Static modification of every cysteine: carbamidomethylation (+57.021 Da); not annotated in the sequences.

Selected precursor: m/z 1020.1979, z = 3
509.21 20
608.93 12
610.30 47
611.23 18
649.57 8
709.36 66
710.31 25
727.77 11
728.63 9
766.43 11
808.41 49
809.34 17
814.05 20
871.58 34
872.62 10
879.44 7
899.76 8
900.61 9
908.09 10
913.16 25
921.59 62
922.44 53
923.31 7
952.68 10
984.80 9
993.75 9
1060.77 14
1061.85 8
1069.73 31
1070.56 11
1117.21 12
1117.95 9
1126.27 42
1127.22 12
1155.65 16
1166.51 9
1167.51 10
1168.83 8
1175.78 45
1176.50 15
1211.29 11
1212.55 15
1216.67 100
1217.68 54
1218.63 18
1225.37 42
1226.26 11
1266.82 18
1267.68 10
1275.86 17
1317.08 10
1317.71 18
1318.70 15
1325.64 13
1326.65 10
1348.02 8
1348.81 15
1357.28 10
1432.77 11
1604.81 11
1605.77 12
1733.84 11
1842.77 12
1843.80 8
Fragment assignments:
m/z 509.21: y(4)
m/z 610.30: y(5) +T
m/z 709.36: y(6) +V
m/z 808.41: y(7) +V
m/z 921.59: y(8) +L
m/z 1216.67: y(11) +PVV
m/z 608.93: y(11)^2+
m/z 1317.71: y(12) +T
m/z 1432.77: y(13) +D
m/z 1604.81: y(15) +GD
m/z 1733.84: y(16) +E
m/z 952.68: y(18)^2+ +GI
m/z 1317.08: y(24)^2+
m/z 766.43: b(7)
m/z 879.44: b(8) +I
m/z 1155.65: b(10) +FE
m/z 1212.55: b(11) +G
m/z 1325.64: b(12) +I
m/z 814.05: b(15)^2+ +EGD
m/z 871.58: b(16)^2+ +D
m/z 1842.77: b(17) +T
m/z 1069.73: b(20)^2+ +PVV
m/z 1126.27: b(21)^2+ +L
m/z 1175.78: b(22)^2+ +V
m/z 1225.37: b(23)^2+ +V
m/z 1275.86: b(24)^2+ +T
m/z 1357.28: b(25)^2+ +Y
m/z 913.16: b(17)-H2O^2+
m/z 1060.77: b(20)-H2O^2+
m/z 1117.21: b(21)-H2O^2+
m/z 1266.82: b(24)-H2O^2+
m/z 1348.02: b(25)-H2O^2+
m/z 611.23: y(5) iso1
m/z 710.31: y(6) iso1
m/z 809.34: y(7) iso1
m/z 1217.68: y(11) iso1
m/z 1318.70: y(12) iso1
m/z 1326.65: b(12) iso1
m/z 1605.77: y(15) iso1
m/z 1843.80: b(17) iso1
Possible sequences: {"IPSKPENIFEGIEGDDTPVVLVVTYGNR": 0.99}
PTMs: none
Calculated monoisotopic mass: 3057.5659 Da
Intensity explained: 77%
Bond coverage: 16 of 27
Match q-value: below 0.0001
Precursor neutral mass: 3057.572 Da
Residues the ladder does not order: I1-K4, P5-N7, F9-E10, G14-D15, P18-V20, G26-R28

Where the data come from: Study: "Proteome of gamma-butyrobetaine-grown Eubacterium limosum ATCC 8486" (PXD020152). The sample is from Eubacterium limosum. Sample conditions: strain: ATCC 8486; genome: CP019962.1; material: cells; treatment: gamma-butyrobetaine as growth substrate; dose: 50 mM; medium: defined anaerobic low salt medium. Proteolytic enzyme: trypsin. Spectra were acquired on Orbitrap Fusion. The fragment scans are low resolution (about ±0.5 m/z).